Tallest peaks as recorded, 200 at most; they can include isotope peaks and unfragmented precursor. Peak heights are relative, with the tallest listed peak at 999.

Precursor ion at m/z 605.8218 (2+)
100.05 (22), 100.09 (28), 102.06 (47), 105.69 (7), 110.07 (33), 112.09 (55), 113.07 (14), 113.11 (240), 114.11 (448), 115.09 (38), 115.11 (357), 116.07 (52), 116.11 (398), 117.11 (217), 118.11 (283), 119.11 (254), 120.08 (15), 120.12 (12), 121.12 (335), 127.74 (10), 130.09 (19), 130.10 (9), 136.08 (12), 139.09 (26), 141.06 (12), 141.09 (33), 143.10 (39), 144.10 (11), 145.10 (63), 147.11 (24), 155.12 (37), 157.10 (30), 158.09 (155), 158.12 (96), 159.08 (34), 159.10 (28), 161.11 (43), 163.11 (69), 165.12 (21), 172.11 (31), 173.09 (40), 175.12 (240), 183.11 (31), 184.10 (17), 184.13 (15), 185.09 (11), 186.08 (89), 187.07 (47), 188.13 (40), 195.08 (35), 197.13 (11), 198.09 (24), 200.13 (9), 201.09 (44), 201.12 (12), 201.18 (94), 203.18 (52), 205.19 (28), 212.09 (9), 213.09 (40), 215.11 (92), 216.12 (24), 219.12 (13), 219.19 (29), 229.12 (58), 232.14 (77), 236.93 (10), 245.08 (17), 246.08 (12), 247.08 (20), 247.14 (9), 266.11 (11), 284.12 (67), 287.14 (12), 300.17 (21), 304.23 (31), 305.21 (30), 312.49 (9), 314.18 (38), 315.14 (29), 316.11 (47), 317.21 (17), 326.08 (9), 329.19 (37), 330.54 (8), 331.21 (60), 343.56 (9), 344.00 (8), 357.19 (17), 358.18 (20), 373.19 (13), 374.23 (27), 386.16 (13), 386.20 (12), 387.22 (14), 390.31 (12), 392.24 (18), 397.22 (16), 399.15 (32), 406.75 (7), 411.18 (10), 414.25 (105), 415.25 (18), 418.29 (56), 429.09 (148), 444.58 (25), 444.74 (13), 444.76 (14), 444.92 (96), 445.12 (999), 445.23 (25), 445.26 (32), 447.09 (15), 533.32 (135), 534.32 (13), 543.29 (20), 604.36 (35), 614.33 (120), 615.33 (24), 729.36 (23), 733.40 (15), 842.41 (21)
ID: [+304.2054]-IDAEM[+15.9949]VGR
How sure: secure, 99%
Mass error: -3.3 ppm
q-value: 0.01
Precursor neutral mass: 1209.629 Da
Stretches of unproven order: A3-E4
Labelled peaks: reporter (114.11), reporter (116.11), reporter (115.11), reporter (121.12), reporter (118.11), reporter (119.11), y1 (175.12), reporter (113.11), reporter (117.11), y1-NH3 (158.09), b2 (533.32), y6-CH4SO (614.33), y4-CH4SO (414.25), y2-NH3 (215.11), y2 (232.14), y3 (331.21), b1 (418.29), immonium R-NH3 (112.09), immonium E (102.06), y3-NH3 (314.18), cleaved tag (305.21), y6-CH4SO 13C (615.33), y7-CH4SO (729.36), y5-CH4SO (543.29), y4-CH4SO 13C (415.25), b4 (733.40), b2 13C (534.32), reporter (120.12), a1 (390.31)

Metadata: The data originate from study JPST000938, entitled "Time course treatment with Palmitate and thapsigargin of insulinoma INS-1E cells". The sample originates from Rattus rattus. Sample details: material: INS-1E insulinoma cells; strain: INS-1E. The protease used was trypsin. Fragmentation by HCD; spectra measured on LTQ Orbitrap Velos.